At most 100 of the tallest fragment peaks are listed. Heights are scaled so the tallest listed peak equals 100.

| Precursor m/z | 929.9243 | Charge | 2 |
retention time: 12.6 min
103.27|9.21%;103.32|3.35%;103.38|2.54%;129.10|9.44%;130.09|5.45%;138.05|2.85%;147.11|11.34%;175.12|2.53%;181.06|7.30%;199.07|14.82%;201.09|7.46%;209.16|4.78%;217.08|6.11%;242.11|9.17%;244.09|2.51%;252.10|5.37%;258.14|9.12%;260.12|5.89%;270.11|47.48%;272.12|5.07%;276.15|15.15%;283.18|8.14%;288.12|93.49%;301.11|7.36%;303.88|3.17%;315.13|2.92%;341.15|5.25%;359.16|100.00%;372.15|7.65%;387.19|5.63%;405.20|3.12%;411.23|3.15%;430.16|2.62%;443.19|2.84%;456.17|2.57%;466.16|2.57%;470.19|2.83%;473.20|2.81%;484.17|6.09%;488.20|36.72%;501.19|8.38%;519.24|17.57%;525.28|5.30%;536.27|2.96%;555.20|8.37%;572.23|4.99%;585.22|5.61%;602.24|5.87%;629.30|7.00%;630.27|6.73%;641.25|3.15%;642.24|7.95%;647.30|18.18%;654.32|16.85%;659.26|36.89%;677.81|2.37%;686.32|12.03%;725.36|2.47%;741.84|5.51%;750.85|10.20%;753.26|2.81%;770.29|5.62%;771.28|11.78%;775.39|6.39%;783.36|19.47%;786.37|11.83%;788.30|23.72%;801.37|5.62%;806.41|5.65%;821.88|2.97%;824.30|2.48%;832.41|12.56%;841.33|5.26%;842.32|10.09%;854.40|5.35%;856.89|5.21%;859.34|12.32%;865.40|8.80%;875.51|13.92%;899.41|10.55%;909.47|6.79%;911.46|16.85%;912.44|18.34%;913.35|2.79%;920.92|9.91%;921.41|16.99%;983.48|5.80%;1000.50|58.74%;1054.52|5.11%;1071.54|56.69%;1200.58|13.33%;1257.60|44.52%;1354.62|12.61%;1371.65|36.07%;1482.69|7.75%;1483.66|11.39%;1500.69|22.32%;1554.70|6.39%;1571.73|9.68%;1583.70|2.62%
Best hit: (ac)-SSAAENGEAAPGKQNEEK, 99%
Mods: acetylation on the N-terminus; Chemical formula: C74H119N23O33; Monoisotopic mass: 1857.8341 Da; Matched intensity: 86%; Bonds covered: 16 of 17; Taxon: Homo sapiens; Neutral mass: 1857.834 Da; Residues whose order the peaks leave open: A10-P11
What each peak is:
147.11 y1
276.15 y2
405.20 y3
519.24 y4
647.30 y5
775.39 y6
832.41 y7
1000.50 y9
1071.54 y10
536.27 y10++
1200.58 y11
1257.60 y12
1371.65 y13
686.32 y13++
1500.69 y14
750.85 y14++
1571.73 y15
786.37 y15++
821.88 y16++
865.40 y17++
217.08 b2
288.12 b3
359.16 b4
488.20 b5
602.24 b6
659.26 b7
788.30 b8
859.34 b9
1583.70 b16
129.10 y1-H2O
130.09 y1-NH3
258.14 y2-H2O
387.19 y3-H2O
630.27 y5-NH3
911.46 y8-H2O
912.44 y8-NH3
983.48 y9-NH3
1054.52 y10-NH3
1354.62 y13-NH3
677.81 y13-NH3++
1482.69 y14-H2O
1483.66 y14-NH3
741.84 y14-H2O++
1554.70 y15-NH3
199.07 b2-H2O
270.11 b3-H2O
341.15 b4-H2O
470.19 b5-H2O
585.22 b6-NH3
641.25 b7-H2O
642.24 b7-NH3
770.29 b8-H2O
771.28 b8-NH3
841.33 b9-H2O
842.32 b9-NH3
913.35 b10-NH3
260.12 a3
920.92 parent-H2O++
921.41 parent-NH3++
201.09 internal-AE
244.09 internal-EN
272.12 internal-AAE
283.18 internal-PGK
301.11 internal-ENG
315.13 internal-AEN
372.15 internal-QNE
411.23 internal-PGKQ
430.16 internal-ENGE
501.19 internal-QNEE
525.28 internal-PGKQN
654.32 internal-PGKQNE

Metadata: The biological material was derived from Homo sapiens. Conditions of this sample: material: right atrium biopsy; clinical group: mitral valve regurgitation; fraction: 2. Proteins were digested with trypsin. Note that the data were acquired on Q Exactive with HCD fragmentation.